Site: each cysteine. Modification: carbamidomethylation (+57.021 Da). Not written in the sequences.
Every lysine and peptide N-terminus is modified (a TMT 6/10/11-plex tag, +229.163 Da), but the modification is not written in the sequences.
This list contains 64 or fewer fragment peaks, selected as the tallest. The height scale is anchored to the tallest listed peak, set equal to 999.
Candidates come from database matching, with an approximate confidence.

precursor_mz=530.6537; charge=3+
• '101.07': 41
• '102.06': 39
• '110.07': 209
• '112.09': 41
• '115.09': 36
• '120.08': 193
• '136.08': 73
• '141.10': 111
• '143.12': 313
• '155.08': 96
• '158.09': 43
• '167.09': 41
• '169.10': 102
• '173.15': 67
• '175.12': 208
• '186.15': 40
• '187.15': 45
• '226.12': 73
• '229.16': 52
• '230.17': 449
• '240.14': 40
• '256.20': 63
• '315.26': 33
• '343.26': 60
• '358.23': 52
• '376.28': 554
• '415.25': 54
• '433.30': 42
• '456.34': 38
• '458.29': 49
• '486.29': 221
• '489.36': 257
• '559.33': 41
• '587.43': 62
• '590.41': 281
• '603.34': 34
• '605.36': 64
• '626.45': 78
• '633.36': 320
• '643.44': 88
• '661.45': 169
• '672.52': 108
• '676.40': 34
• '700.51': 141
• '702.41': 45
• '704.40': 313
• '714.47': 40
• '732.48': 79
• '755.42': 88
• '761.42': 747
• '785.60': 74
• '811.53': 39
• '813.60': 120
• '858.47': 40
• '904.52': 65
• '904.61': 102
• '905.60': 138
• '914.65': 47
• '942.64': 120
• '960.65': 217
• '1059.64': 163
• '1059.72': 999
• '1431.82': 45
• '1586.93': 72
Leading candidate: QGAFAGPAATLK
P(correct): 0.99
PTMs: only the fixed ones
Molecular formula: C67[13C]8H122N16[15N]2O19
Theoretical neutral mass: 1588.9343 Da
Matched intensity: 52%
Bond coverage: 11 of 11
Organism: Cupriavidus necator
Precursor neutral mass: 1588.939 Da
Order not shown by the fragments: none
Matched peaks:
• '101.07': 41 imm(Q)
• '102.06': 39 none
• '110.07': 209 none
• '112.09': 41 none
• '115.09': 36 none
• '120.08': 193 imm(F)
• '136.08': 73 none
• '141.10': 111 int PA-CO
• '143.12': 313 none
• '155.08': 96 int GP
• '158.09': 43 none
• '167.09': 41 none
• '169.10': 102 int PA
• '173.15': 67 none
• '175.12': 208 none
• '186.15': 40 none
• '187.15': 45 none
• '226.12': 73 int AGP
• '229.16': 52 none
• '230.17': 449 intact tag
• '240.14': 40 int PAA
• '256.20': 63 none
• '315.26': 33 none
• '343.26': 60 none
• '358.23': 52 b(1)
• '376.28': 554 y(1)
• '415.25': 54 b(2)
• '433.30': 42 none
• '456.34': 38 none
• '458.29': 49 a(3)
• '486.29': 221 b(3)
• '489.36': 257 y(2)
• '559.33': 41 none
• '587.43': 62 none
• '590.41': 281 y(3)
• '603.34': 34 none
• '605.36': 64 a(4)
• '626.45': 78 none
• '633.36': 320 b(4)
• '643.44': 88 y(4)-H2O
• '661.45': 169 y(4)
• '672.52': 108 none
• '676.40': 34 a(5)
• '700.51': 141 none
• '702.41': 45 none
• '704.40': 313 b(5)
• '714.47': 40 y(5)-H2O
• '732.48': 79 y(5)
• '755.42': 88 none
• '761.42': 747 b(6)
• '785.60': 74 none
• '811.53': 39 y(6)-H2O
• '813.60': 120 none
• '858.47': 40 b(7)
• '904.52': 65 none
• '904.61': 102 none
• '905.60': 138 none
• '914.65': 47 none
• '942.64': 120 none
• '960.65': 217 none
• '1059.64': 163 none
• '1059.72': 999 none
• '1431.82': 45 none
• '1586.93': 72 none

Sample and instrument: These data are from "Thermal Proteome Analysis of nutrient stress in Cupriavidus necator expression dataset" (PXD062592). In terms of species, the sample is from Cupriavidus necator H16. Cleaved with trypsin. The mass spectrometer used for acquisition was Q Exactive. Note that fragments of known charge are reported as if singly charged.